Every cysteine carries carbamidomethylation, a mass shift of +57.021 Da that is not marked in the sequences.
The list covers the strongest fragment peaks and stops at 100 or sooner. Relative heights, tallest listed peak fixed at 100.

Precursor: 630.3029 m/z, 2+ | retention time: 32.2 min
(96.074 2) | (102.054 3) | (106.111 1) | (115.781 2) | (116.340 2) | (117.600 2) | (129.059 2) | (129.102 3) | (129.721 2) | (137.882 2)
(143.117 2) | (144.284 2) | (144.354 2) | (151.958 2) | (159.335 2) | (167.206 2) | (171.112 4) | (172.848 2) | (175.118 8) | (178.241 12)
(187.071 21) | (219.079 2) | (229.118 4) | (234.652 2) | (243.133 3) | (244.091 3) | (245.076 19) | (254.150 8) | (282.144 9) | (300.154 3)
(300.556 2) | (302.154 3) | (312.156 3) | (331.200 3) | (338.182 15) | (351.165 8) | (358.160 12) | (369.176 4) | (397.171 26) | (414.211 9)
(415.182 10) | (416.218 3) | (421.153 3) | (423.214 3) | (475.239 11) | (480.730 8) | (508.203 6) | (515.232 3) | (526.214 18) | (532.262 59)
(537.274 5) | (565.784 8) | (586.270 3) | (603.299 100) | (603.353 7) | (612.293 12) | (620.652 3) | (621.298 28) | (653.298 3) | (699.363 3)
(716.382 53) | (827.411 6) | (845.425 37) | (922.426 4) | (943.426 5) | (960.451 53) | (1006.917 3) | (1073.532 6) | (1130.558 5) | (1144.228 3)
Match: EGLDELAGHYR [secure, 99%]
Formula: C54H82N16O19 | Calculated monoisotopic mass: 1258.5942 Da | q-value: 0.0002 | Protein match: GTP cyclohydrolase 1 (folE, A0A1P8JLX4) | Organism: Prevotella intermedia | Precursor neutral mass: 1258.591 Da | Order taken from the database: none
Ions assigned: 102.054 is a1, 143.117 is GL-CO internal, 171.112 is GL internal, 175.118 is y1, 187.071 is b2, 229.118 is LD internal, 243.133 is EL internal, 245.076 is DE internal, 282.144 is b3-H2O, 300.154 is b3, 302.154 is y5 2+, 338.182 is y2, 358.160 is LDE internal, 397.171 is b4-H2O, 414.211 is y7-H2O 2+, 415.182 is b4, 423.214 is y7 2+, 475.239 is y3, 480.730 is y8 2+, 515.232 is y4-NH3, 526.214 is b5-H2O, 532.262 is y4, 537.274 is y9 2+, 565.784 is y10 2+, 586.270 is y5-NH3, 603.299 is y5, 621.298 is prec-H2O 2+, 699.363 is y6-NH3, 716.382 is y6, 827.411 is y7-H2O, 845.425 is y7, 922.426 is b9, 943.426 is y8-NH3, 960.451 is y8, 1073.532 is y9, 1130.558 is y10

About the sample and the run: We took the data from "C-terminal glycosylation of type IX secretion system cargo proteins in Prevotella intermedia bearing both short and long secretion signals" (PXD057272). Species of origin: Prevotella intermedia ATCC 25611 = DSM 20706. Sample details: strain: ATCC 25611; medium: brain-heart infusion and tryptic soy broth with hemin, vitamin K and cysteine; time: 24 h growth. Protease for the digest: trypsin. Setup: Orbitrap Fusion Lumos, HCD.